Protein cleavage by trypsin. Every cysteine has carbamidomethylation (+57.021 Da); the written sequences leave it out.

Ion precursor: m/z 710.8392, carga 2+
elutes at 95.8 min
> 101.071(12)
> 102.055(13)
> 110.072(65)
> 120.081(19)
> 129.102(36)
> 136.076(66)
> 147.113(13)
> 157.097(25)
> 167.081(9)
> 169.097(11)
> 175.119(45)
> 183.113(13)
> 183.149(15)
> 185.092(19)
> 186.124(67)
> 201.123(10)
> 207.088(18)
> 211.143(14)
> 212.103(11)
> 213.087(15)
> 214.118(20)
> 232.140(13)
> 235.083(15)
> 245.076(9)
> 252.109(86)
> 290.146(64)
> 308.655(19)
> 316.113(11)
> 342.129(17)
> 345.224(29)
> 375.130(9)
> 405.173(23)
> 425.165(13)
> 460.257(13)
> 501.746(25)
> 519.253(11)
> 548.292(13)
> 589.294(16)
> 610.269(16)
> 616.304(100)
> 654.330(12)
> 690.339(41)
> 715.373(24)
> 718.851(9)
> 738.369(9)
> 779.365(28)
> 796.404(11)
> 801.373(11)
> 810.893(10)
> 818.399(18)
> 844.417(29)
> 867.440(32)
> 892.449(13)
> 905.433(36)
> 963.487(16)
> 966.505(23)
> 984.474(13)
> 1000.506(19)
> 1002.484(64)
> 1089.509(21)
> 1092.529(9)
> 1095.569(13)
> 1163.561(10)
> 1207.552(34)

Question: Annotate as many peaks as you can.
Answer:
- y1+, 175.119
- y2+, 290.146
- y3+, 405.173
- y6+, 779.365
- y7+, 892.449
- y8+, 963.487
- y9+, 1092.529
- y10+, 1207.552
- b2+, 214.118
- a2+, 186.124
- internal DEA, 316.113
- E immonium, 102.055
- F immonium, 120.081

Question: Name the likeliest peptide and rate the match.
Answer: NVDEAINFIN[+0.9840]DR (0.98)

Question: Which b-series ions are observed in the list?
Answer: b2.

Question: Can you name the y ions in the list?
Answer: y1, y2, y3, y6, y7, y8, y9 and y10.